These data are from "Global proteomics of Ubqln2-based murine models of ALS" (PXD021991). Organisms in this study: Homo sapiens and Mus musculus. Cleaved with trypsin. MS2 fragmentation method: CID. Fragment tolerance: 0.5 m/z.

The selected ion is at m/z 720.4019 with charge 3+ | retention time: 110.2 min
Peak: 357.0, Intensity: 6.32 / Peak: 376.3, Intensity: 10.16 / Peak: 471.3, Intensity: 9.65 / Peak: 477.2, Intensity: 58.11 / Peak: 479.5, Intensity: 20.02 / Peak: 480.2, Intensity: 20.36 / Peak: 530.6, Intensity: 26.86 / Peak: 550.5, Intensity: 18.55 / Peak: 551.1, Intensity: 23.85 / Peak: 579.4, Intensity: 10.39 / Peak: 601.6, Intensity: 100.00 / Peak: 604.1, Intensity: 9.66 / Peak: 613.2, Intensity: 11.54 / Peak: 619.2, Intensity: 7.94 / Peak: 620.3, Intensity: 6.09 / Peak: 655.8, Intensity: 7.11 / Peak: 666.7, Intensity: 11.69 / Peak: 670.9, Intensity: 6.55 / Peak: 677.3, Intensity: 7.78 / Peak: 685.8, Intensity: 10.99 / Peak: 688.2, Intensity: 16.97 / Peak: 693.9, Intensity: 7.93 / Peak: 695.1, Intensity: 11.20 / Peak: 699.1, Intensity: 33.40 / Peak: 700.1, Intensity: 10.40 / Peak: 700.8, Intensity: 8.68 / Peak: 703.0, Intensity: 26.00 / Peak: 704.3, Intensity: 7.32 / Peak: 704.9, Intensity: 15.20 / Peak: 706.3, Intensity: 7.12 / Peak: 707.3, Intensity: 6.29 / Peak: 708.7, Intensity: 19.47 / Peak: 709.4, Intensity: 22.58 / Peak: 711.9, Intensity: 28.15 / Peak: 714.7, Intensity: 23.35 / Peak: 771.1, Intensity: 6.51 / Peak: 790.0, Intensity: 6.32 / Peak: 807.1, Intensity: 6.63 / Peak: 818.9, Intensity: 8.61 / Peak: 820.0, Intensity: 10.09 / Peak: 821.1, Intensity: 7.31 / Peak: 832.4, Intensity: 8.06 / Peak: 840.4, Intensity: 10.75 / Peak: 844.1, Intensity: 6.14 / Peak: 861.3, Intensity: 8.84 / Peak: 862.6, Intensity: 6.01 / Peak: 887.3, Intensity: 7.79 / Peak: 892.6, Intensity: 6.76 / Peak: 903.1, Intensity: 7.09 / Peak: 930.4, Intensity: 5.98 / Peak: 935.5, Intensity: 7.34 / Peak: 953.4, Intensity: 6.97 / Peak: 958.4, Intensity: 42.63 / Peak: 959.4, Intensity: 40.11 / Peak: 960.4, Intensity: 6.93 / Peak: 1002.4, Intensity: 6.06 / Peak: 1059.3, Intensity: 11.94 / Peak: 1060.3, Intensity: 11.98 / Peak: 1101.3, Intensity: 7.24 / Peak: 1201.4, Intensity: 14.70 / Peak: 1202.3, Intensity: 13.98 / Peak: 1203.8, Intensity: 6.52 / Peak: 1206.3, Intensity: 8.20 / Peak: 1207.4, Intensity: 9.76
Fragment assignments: y1 +K(+229.16) (376.3); y3 +DQ (619.2); y6 +NGA (861.3); y7 +P (958.4); y7++ (479.5); y8 +T (1059.3); y8++ (530.6); y9 +F (1206.3); y9++ (604.1); b4 (613.2); b6 +VQ (840.4); b7 +L (953.4); b7++ (477.2); b8++ +F (551.1); b9 +T (1201.4); b9++ (601.6); b7-H2O (935.5); b9 iso1 (1202.3)
Likeliest peptide: (+229.16)-ASPQVQLFTPNGADQK(+229.16) - 0.99
Mods: a TMT 6/10/11-plex tag on the N-terminus and a TMT 6/10/11-plex tag on K16
Chemical formula: C90[13C]8H157N23[15N]2O29
Calculated monoisotopic mass: 2158.1788 Da
Error: +2.3 ppm
Protein match: Protein KRI1 homolog (Kri1, F6WIU1)
Position in protein: 612-627
Taxon: Mus musculus
Measured neutral mass: 2158.184 Da
Order not shown by the fragments: A1-Q4, V5-Q6, N11-A13, D14-Q15